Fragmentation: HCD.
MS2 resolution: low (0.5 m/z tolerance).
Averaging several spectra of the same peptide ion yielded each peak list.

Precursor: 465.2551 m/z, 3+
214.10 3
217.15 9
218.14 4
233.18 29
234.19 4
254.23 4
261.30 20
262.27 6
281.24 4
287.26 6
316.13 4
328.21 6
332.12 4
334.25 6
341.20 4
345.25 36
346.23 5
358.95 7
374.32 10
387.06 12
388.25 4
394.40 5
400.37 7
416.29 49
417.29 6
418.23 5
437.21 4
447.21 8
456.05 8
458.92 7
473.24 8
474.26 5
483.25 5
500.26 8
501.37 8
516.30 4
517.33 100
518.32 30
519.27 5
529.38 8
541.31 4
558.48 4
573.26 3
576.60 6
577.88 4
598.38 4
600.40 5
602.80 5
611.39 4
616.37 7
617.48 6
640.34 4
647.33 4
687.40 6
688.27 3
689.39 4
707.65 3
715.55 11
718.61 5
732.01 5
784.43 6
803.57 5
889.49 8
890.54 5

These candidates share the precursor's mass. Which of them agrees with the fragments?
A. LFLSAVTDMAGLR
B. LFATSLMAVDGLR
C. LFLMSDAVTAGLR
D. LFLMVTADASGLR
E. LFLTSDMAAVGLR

(C)
The b and y ions that match come to 7 for A, 5 for B, 10 for C, 6 for D and 6 for E.

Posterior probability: 99%
Ions assigned: 233.18 (a2+), 261.30 (b2+), 328.21 (y3-NH3+), 345.25 (y3+), 374.32 (b3+), 416.29 (y4+), 417.29 (y4+ iso1), 500.26 (y5-NH3+), 517.33 (y5+), 518.32 (y5+ iso1), 616.37 (y6+), 687.40 (y7+), 689.39 (b6-H2O+), 889.49 (y9+), 890.54 (y9+ iso1)